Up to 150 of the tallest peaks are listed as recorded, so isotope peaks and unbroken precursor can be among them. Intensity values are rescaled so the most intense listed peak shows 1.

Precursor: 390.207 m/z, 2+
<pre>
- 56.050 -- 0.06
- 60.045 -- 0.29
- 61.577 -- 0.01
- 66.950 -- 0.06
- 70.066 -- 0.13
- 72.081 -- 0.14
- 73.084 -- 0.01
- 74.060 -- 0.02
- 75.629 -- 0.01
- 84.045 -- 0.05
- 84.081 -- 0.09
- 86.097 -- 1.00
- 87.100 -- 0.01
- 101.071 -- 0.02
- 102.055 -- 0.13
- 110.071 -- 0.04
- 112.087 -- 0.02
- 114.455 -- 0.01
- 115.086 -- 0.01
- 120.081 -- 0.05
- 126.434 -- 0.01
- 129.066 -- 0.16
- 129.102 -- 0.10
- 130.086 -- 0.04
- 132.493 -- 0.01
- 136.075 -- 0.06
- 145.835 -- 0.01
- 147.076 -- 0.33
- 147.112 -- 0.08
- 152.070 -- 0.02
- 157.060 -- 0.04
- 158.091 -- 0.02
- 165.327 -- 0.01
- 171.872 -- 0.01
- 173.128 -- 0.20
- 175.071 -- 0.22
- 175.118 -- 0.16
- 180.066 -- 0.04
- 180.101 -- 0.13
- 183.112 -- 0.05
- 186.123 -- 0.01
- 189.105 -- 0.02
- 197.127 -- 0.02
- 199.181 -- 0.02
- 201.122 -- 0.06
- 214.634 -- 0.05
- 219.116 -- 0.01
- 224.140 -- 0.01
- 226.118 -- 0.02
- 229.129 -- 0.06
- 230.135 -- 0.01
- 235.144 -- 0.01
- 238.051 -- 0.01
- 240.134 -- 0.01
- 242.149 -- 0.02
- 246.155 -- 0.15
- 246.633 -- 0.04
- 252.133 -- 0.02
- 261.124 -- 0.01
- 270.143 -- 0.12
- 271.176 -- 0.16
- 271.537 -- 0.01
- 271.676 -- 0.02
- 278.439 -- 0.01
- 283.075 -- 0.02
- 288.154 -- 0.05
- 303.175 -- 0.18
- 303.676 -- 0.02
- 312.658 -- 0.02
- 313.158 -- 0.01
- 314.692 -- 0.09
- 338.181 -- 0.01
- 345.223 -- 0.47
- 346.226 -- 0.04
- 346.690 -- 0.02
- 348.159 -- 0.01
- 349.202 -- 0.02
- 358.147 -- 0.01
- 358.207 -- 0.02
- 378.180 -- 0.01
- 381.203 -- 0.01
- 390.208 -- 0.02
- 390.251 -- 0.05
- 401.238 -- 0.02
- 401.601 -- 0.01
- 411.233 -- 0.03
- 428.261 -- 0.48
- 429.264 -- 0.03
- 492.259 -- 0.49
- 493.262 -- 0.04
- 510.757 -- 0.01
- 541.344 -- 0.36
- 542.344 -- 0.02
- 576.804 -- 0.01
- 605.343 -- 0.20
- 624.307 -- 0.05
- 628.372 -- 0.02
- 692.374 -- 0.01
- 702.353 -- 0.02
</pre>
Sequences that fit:
#1 SSLM(ox)VAR (almost certain)
PTMs: oxidation on M4
Monoisotopic mass: 778.4007 Da
Explained intensity: 75%
Cleavages seen: 6 of 6
Protein match: A-kinase anchor protein 8-like (Akap8l, Q9R0L7)
Neutral mass: 778.399 Da
Interpreted peaks: 60.045 is a1+, 72.081 is V immonium, 73.084 is V immonium isotope, 86.097 is L/I immonium, 87.100 is L/I immonium isotope, 112.087 is R-NH3 immonium, 147.076 is a2+, 157.060 is b2-H2O+, 158.091 is y1-NH3+, 173.128 is int(SL-CO), 175.071 is b2+, 175.118 is y1+, 183.112 is int(SL-H2O), 201.122 is int(SL), 214.634 is y4-CH4SO++, 229.129 is y2-NH3+, 246.155 is y2+, 246.633 is y4++, 261.124 is int(LM(ox)), 270.143 is b3-H2O+, 271.176 is y5-CH4SO++, 271.676 is y5-CH4SO++ isotope, 288.154 is b3+, 303.175 is y5++, 303.676 is y5++ isotope, 314.692 is y6-CH4SO++, 338.181 is y6-NH3++, 345.223 is y3+, 346.226 is y3+ isotope, 346.690 is y6++, 348.159 is int(SLM(ox)), 358.207 is prec-CH4SO++, 381.203 is prec-H2O++, 390.208 is prec++, 428.261 is y4-CH4SO+, 429.264 is y4-CH4SO+ isotope, 492.259 is y4+, 493.262 is y4+ isotope, 541.344 is y5-CH4SO+, 542.344 is y5-CH4SO+ isotope, 605.343 is y5+, 628.372 is y6-CH4SO+, 692.374 is y6+

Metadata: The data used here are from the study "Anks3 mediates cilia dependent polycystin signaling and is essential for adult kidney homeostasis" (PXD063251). The sample was obtained from Mus musculus. Conditions of this sample: strain: Pkd1 flox/flox; Pax8rtTA; TetOCre; material: primary kidney cell culture; extract: anti-Anks3 immunoprecipitate, 75 kDa gel band. Enzymatic digestion was performed using trypsin. Recorded on Q Exactive Plus.